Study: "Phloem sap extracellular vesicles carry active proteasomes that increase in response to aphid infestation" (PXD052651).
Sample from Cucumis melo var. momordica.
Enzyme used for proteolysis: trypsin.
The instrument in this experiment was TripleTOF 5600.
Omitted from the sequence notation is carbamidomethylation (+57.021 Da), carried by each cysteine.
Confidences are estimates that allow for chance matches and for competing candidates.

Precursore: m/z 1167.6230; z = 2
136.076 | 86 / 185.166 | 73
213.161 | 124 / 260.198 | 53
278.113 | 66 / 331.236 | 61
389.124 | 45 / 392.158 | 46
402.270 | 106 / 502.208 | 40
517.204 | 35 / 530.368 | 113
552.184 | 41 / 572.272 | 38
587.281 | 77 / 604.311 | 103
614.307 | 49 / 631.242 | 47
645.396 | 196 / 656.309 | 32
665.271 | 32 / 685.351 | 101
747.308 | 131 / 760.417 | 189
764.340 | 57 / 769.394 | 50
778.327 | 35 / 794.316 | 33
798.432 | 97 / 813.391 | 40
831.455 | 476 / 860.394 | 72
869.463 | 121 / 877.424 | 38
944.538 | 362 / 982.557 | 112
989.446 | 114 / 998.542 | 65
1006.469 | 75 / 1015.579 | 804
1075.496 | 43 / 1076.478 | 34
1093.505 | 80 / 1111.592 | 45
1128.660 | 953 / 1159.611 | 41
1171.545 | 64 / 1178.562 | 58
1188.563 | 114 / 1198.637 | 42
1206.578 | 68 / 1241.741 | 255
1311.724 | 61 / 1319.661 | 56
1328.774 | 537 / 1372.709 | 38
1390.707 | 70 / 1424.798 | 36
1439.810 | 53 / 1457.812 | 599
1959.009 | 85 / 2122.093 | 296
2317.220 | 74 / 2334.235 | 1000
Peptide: LVYNNCLESILALADDKAALK, 99%
Chemical formula: C103H172N26O33S
Precursor error: +0.6 ppm
Share of listed intensity explained: 87%
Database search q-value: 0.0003
Source protein: Dimeric phloem specific lectin PP2 (E5676_scaffold302G00020, A0A5D3CK31)
Location: 15-35
Species: Cucumis melo
Measured neutral mass: 2333.231 Da
Stretches of unproven order: L1-V2, L20-K21
Peak identities: 2334.235 is precursor; 1128.660 is y11; 1015.579 is y10; 1457.812 is y14; 1328.774 is y13; 831.455 is y8; 944.538 is y9; 2122.093 is y19; 1241.741 is y12; 645.396 is y6; 760.417 is y7; 747.308 is b6-NH3; 213.161 is b2; 989.446 is b8-NH3; 1188.563 is b10-H2O; 530.368 is y5; 402.270 is y4; 604.311 is b5; 136.076 is immonium Y; 1959.009 is y18; 1093.505 is b9; 587.281 is b5-NH3; 1006.469 is b8; 185.166 is a2; 860.394 is b7-NH3; 1390.707 is b12; 1206.578 is b10; 278.113 is int YN; 998.542 is y10-NH3; 331.236 is y3; 764.340 is b6; 1319.661 is b11; 260.198 is y2; 1439.810 is y14-H2O; 392.158 is int YNN; 389.124 is int NNC; 1075.496 is b9-H2O; 552.184 is int YNNC; 502.208 is int NNCL; 877.424 is b7; 1372.709 is b12-H2O; 517.204 is int NCLE; 1076.478 is b9-NH3